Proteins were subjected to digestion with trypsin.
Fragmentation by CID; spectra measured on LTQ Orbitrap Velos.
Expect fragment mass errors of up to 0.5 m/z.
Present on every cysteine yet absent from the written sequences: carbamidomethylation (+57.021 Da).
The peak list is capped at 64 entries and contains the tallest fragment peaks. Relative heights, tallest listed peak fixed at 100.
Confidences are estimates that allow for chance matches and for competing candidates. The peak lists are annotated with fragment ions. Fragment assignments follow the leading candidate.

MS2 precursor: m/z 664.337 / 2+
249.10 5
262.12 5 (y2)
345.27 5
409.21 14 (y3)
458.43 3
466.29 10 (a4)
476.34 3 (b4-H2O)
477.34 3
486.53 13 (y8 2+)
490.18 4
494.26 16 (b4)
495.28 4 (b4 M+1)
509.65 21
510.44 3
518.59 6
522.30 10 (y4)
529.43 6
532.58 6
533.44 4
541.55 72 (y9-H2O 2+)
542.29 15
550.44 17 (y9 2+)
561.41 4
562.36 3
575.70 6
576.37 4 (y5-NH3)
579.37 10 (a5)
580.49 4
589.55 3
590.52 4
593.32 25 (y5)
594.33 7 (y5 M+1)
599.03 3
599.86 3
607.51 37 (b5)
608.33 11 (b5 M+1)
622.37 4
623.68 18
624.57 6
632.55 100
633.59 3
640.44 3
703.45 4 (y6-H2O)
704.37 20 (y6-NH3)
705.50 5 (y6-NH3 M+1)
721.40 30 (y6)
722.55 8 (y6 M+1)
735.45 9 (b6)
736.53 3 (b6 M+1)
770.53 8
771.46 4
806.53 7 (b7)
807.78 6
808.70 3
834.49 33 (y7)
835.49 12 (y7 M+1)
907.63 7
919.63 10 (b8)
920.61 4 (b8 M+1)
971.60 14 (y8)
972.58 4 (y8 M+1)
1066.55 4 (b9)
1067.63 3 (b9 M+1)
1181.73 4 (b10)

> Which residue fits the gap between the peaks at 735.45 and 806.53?
The gap is 71.08, which matches alanine (A), residue mass 71.04.

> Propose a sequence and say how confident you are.
IDQHIQALM[Oxidation]DK
Estimated probability: 99%

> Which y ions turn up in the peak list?
y2, y3, y4, y5, y6, y7, y8 and y9.

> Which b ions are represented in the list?
b4, b5, b6, b7, b8, b9 and b10.

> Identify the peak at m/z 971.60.
m/z 971.60 is due to y8, that is, the last 8 residues (HIQALMDK), charge 1+.

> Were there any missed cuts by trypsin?
No.